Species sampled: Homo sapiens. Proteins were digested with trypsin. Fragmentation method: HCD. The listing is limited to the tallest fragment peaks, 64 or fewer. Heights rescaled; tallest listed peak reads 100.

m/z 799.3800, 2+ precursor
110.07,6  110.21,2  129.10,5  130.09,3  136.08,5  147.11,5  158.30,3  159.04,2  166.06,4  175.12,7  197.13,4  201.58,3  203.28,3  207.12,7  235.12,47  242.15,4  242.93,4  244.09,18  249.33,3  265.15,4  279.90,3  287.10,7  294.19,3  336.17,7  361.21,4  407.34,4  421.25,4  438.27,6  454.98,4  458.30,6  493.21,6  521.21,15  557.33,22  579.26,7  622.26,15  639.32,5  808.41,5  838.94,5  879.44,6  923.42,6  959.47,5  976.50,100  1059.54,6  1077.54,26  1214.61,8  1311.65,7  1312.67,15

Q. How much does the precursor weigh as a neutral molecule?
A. 1596.745 Da. Working: subtract the proton mass 1.00728 from the m/z, then multiply by 2.

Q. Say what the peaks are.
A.
175.12: y1
808.41: y6
879.44: y7
976.50: y8
1077.54: y9
1214.61: y10
1311.65: y11
159.04: b1
287.10: b2
521.21: b4
622.26: b5
959.47: y8-NH3
1059.54: y9-H2O
493.21: a4
207.12: PH-CO internal
235.12: PH internal
336.17: PHT internal
639.32: PAWNAV internal
110.07: immonium H
136.08: immonium Y

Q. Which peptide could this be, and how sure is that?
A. [Carbamyl]-DQPHTPAWNAVYR
Estimated probability: 0.99

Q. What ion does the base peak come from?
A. m/z 976.50 represents y8, namely the last 8 residues (PAWNAVYR), charge 1+.